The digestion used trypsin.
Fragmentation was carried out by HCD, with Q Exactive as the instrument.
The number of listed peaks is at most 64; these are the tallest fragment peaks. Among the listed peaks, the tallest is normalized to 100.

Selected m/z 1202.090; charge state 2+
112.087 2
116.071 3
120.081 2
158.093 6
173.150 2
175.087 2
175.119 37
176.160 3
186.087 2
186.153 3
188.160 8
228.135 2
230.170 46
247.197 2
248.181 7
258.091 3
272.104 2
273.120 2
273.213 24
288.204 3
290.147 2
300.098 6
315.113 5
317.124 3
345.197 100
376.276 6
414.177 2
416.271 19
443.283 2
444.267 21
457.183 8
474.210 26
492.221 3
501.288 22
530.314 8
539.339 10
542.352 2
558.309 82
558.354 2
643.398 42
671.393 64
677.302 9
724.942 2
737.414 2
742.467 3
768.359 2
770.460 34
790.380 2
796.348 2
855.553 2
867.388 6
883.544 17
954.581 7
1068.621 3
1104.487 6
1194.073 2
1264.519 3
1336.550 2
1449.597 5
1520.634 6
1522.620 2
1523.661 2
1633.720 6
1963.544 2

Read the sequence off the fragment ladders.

Precursor (2+) at m/z 1202.090: neutral mass 2402.165 Da.

We read the y series from the C-terminus, starting from water plus a proton (19.018):
y1 175.119: +156.101 = R
y2 290.147: +115.028 = D
y(n) 492.221: +202.074 = perhaps A + M, or D + S (order unknown)
y(n) 677.302: +185.081 = perhaps A + N, or G + Q (order unknown)
y(n) 790.380: +113.078 = L/I
y(n) 1104.487: +314.107 = an unread stretch
y(n) 1264.519: +160.032 = C(+57.02)
y(n) 1449.597: +185.078 = perhaps A + N, or G + Q (order unknown)
y(n) 1520.634: +71.037 = A
y(n) 1633.720: +113.086 = L/I
Between the last y ion and the whole peptide (MH+): 769.45 = an unread stretch

b fragments, read from the N-terminus, starting with one proton (1.007):
b1 345.197: +344.190 = D with the terminal +229.16
b2 444.267: +99.070 = V
b3 501.288: +57.021 = G
b4 558.309: +57.021 = G
b5 671.393: +113.084 = L/I
b6 770.460: +99.067 = V
b7 883.544: +113.084 = L/I
b8 954.581: +71.037 = A
b9 1068.621: +114.040 = N

From b 1068.621, y 1264.519 and the neutral mass: 71.04 = A

Result: [TMT6plex]-DVGGLVLANAC[Carbamidomethyl]{314.107}L{185.081}{202.074}DR, incomplete where a mass is shown. Each L may be isoleucine.

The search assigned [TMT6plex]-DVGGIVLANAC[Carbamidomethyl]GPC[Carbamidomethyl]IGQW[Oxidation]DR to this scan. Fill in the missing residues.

314.107 = GPC[Carbamidomethyl] (calculated 314.105)
185.081 = GQ (calculated 185.080)
202.074 = W[Oxidation] (calculated 202.074)
The whole peptide comes to 2402.167 Da, against 2402.165 measured.

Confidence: probable
Assigned peaks:
345.197,b1
558.309,b4
671.393,b5
230.170,whole tag
643.398,a5
175.119,y1
770.460,b6
474.210,y3-H2O
501.288,b3
444.267,b2
416.271,a2
883.544,b7
677.302,y5
530.314,a4
954.581,b8
1520.634,y13
158.093,y1-NH3
1633.720,y14
1104.487,y9
315.113,C[Carbamidomethyl]GP internal
1449.597,y12
1068.621,b9
742.467,a6
258.091,PC[Carbamidomethyl] internal
492.221,y3
1264.519,y10
186.087,AN internal
112.087,immonium R-NH3
273.120,y2-NH3
855.553,a7
790.380,y6
228.135,GGI internal
290.147,y2